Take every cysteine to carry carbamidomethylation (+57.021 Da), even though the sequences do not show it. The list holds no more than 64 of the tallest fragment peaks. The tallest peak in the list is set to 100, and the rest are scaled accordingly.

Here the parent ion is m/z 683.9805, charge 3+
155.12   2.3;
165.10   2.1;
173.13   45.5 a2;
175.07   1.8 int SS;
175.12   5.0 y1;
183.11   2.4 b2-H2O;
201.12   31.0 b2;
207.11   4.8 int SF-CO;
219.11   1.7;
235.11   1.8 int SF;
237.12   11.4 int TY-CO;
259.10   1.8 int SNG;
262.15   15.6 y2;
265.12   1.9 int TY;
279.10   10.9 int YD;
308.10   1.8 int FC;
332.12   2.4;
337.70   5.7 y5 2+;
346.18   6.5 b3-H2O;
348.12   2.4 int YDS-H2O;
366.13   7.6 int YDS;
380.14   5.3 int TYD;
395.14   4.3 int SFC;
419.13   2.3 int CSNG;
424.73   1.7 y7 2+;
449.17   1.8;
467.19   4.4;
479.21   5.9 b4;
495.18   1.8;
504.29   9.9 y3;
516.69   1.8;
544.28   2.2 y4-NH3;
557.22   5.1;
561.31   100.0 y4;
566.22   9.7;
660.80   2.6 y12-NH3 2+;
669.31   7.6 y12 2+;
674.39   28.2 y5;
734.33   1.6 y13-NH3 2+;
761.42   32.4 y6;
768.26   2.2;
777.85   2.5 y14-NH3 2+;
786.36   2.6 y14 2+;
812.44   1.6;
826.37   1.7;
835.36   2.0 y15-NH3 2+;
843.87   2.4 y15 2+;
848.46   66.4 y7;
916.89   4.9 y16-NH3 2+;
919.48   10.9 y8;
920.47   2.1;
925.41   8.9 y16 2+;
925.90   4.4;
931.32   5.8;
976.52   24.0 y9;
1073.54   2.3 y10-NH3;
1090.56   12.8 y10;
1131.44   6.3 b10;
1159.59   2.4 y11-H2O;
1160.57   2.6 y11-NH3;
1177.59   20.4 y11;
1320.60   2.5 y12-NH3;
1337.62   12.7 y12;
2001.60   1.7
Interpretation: VTYDSFCSNGASSIGK(gg)SR
Confidence: 99%
Modifications: a diglycine remnant of ubiquitin on K16 | Formula: C84H132N26O32S | Monoisotopic mass: 2048.9222 Da | Intensity explained: 91% | Bonds covered: 15 of 17 | Order not fixed by the main ion series: V1-T2, S5-F6

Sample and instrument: Sample organism: Mus musculus. Sample details: material: macrophages; treatment: vehicle (PBS); extract: K-ε-GG ubiquitin remnant peptide enrichment. Peptides were generated by digestion with trypsin. The peptide ions were fragmented by HCD; the mass spectrometer was Q Exactive.